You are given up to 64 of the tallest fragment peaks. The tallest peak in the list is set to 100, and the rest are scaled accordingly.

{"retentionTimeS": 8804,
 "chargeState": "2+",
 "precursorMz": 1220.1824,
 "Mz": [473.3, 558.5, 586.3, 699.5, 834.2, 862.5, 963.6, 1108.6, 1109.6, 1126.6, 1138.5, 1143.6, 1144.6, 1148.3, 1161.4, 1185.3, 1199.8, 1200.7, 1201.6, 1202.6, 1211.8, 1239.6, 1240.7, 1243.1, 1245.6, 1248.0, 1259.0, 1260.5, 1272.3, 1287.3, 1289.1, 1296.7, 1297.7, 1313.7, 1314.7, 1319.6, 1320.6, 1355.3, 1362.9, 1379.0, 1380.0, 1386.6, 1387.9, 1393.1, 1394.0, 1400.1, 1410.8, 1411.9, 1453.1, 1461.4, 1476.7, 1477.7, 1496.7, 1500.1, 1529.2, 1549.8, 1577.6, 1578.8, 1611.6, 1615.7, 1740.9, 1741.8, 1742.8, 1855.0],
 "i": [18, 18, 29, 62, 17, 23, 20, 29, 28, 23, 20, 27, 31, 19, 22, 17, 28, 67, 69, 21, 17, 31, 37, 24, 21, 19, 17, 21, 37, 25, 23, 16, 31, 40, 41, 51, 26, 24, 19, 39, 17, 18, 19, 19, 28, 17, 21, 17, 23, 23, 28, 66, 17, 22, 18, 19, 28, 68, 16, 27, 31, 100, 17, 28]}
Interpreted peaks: {"1143.6": "y_10", "1200.7": "y_11 +G", "1313.7": "y_12 +I", "1476.7": "y_13 +Y", "1740.9": "y_15 +YT", "473.3": "b_2 +(tmt)-EN", "586.3": "b_3 +L", "699.5": "b_4 +I", "862.5": "b_5 +Y", "963.6": "b_6 +T", "1239.6": "b_8 +YI", "1296.7": "b_9 +G", "1108.6": "b_7-H2O", "1126.6": "b_7 or y_10-NH3", "1314.7": "y_12 isotope"}
Peptide: (tmt)-ENLIYTYIGPVLVSVNPYR, 0.99
PTMs: a TMT 6/10/11-plex tag on the N-terminus | Formula: C112[13C]4H180N25[15N]O31 | Calculated monoisotopic mass: 2438.3412 Da | Matched intensity: 26% | Cleavages seen: 8 of 18 | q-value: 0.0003 | Protein: Unconventional myosin-Ic (Myo1c, Q9WTI7) | Residues the ladder does not order: E1-N2, P10-R19

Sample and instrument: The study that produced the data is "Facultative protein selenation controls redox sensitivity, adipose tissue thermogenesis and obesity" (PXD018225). The sample was sourced from Mus musculus. The peptides result from digestion with trypsin. Instrument: LTQ Orbitrap Velos (fragmentation by CID). Fragments were measured at unit resolution, so match them within 0.5 m/z.